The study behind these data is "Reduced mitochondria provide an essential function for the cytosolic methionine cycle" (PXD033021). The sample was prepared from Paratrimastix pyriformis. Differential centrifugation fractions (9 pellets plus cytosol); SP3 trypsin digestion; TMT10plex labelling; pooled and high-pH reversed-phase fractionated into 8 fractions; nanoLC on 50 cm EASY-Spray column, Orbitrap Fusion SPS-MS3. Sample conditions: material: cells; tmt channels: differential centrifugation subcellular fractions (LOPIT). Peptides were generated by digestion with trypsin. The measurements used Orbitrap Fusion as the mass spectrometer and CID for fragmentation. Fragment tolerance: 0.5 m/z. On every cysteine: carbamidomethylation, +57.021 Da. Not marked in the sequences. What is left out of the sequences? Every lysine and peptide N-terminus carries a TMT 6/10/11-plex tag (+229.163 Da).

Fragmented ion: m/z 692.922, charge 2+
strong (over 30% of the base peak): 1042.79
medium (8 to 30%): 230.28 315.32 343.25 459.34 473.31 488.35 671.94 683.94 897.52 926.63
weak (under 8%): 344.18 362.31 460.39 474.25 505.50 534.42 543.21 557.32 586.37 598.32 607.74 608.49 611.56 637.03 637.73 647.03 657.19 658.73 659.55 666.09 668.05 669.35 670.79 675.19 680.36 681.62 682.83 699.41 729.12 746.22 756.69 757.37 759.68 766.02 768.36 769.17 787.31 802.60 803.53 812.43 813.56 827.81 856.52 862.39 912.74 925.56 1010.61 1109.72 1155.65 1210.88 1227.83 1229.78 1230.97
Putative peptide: IPSAALDLVTR, 99%
Mods: only the fixed ones | Theoretical neutral mass: 1383.8289 Da | Cleavages seen: 7 of 10 | Taxon: Paratrimastix pyriformis | Measured neutral mass: 1383.829 Da | Order taken from the database: S3-A4, A5-D7
Marked peaks: a1 = 315.32, b1 = 343.25, y9++ = 473.31, y4 = 488.35, y5-NH3 = 586.37, b4 = 598.32, parent-H2O++ = 683.94, b7 = 897.52, b8 = 1010.61, y10 = 1042.79, b9 = 1109.72, b10 = 1210.88